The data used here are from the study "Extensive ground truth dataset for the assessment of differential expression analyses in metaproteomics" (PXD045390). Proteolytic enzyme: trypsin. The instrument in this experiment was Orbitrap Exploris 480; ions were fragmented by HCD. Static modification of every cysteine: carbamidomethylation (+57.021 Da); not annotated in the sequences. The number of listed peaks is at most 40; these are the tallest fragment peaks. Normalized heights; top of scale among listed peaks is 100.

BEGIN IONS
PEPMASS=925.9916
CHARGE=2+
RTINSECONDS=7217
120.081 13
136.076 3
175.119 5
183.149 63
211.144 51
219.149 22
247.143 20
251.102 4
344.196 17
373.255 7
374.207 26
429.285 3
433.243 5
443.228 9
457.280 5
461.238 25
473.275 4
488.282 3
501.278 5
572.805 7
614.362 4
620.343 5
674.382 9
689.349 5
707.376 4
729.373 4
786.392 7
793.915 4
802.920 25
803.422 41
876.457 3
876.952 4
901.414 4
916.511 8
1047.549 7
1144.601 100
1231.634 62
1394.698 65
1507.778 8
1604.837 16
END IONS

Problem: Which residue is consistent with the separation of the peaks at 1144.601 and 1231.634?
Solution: A difference of 87.033 is observed; it matches serine (S), residue mass 87.032.

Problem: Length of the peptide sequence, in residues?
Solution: It contains 16 residues.

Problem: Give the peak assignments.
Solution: y1+ +R (175.119), y3+ +VV (373.255), y4+ +D (488.282), y6+ +SV (674.382), y7+ +E (803.422), y8+ +I (916.511), y9+ +M (1047.549), y10+ +P (1144.601), y10++ (572.805), y11+ +S (1231.634), y12+ +Y (1394.698), y13+ +I (1507.778), y14+ +P (1604.837), y14++ (802.920), y15++ +F (876.457), b2+ +VF (247.143), b3+ +P (344.196), b4+ +I (457.280), b5+ +Y (620.343), b6+ +S (707.376), y7-NH3+ (786.392), y14-H2O++ (793.915), a2+ (219.149), a4+ (429.285), internal PI-CO (183.149), internal PI (211.144), internal YS (251.102), internal PIY (374.207), internal PIYS (461.238), imm F (120.081), imm Y (136.076), y15++ isotope (876.952)

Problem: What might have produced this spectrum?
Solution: VFPIYSPMIESVDVVR, 99%

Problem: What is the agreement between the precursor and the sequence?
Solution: The mass error is +2.1 ppm, as the calculated m/z is 925.9897.

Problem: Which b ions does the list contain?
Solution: b2, b3, b4, b5 and b6.

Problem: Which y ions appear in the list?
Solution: y1, y3, y4, y6, y7, y8, y9, y10, y11, y12, y13, y14 and y15.